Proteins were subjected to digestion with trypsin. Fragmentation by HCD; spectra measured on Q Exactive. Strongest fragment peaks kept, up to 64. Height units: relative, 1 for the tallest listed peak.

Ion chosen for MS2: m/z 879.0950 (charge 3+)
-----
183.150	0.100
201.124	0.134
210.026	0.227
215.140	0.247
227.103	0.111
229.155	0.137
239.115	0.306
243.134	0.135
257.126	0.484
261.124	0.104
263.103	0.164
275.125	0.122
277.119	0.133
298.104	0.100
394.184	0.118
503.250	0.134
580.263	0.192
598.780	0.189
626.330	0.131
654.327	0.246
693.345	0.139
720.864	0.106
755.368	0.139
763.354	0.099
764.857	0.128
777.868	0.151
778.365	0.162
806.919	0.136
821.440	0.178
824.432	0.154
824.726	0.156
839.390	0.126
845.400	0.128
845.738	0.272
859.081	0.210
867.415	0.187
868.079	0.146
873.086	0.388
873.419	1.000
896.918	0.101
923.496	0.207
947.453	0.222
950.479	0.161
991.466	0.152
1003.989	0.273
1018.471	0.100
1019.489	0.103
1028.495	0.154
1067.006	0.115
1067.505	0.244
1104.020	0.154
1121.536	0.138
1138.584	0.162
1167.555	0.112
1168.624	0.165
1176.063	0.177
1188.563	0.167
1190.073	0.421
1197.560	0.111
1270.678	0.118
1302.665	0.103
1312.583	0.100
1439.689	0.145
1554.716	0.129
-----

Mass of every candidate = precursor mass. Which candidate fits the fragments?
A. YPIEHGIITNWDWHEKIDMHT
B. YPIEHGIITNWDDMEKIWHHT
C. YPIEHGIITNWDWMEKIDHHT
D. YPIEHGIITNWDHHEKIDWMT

The answer is YPIEHGIITNWDDMEKIWHHT, option B.

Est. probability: 0.90
Peaks accounted for: 873.419 [precursor-NH3^3]; 257.126 [y2]; 1190.073 [b19^2]; 873.086 [precursor-H2O^3]; 239.115 [y2-H2O]; 215.140 [internal-IT]; 654.327 [b11-NH3^2]; 1067.505 [y17^2 M+1]; 923.496 [b8]; 580.263 [y4]; 598.780 [y9^2]; 821.440 [y6]; 778.365 [b13^2 M+1]; 1138.584 [b10]; 950.479 [y7]; 824.726 [y20^3]; 1028.495 [b17^2]; 777.868 [b13^2]; 1439.689 [b12]; 693.345 [y5]; 1121.536 [b18^2]; 243.134 [internal-IE]; 503.250 [b4]; 1554.716 [b13]; 275.125 [internal-HH]; 394.184 [y3]; 1067.006 [y17^2]; 261.124 [b2]; 1019.489 [b17-H2O^2]